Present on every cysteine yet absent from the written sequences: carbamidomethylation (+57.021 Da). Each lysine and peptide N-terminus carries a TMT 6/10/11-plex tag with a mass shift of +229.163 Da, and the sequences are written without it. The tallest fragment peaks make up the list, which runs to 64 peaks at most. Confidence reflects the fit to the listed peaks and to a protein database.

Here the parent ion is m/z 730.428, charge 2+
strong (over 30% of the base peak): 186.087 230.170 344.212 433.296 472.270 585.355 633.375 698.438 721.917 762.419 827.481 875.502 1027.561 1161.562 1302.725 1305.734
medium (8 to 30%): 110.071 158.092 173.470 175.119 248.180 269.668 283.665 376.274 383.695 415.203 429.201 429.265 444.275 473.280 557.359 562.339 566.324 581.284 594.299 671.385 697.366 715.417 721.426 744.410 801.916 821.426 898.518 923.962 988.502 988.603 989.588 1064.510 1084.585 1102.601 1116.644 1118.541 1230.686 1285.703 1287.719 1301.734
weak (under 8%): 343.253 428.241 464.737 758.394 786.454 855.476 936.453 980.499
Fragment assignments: 376.274: y1 +K, 433.296: y2 +G, 562.339: y3 +E, 633.375: y4 +A, 762.419: y5 +E, 875.502: y6 +I, 1116.644: y8 +QI, 344.212: b1 +N, 472.270: b2 +Q, 585.355: b3 +I, 698.438: b4 +I, 827.481: b5 +E, 898.518: b6 +A, 1027.561: b7 +E, 1084.585: b8 +G, 744.410: y5-18, 444.275: a2, 557.359: a3, 721.426: precursor-18^2, 721.917: precursor-17^2, 230.170: whole tag
Peptide: NQIIEAEGK
Posterior probability: 99%
Formula: C58[13C]8H112N14[15N]2O20
Calculated mass: 1458.8448 Da
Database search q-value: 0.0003
Source protein: Prohibitin-like protein (CTHT_0041710, G0SAB8)
Neutral mass: 1458.841 Da
Residues the ladder does not order: none

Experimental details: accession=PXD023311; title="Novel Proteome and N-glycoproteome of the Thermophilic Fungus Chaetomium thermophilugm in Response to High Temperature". The sample was obtained from Thermochaetoides thermophila. Sample conditions: strain: CGMCC 3.17990; material: mycelium; medium: CCM medium; time: 3 days growth; temperature: 30, 50 and 55 °C mixed in one TMT set; fraction: 11. Proteolysis: trypsin. MS/MS on Q Exactive Plus, fragmentation by HCD.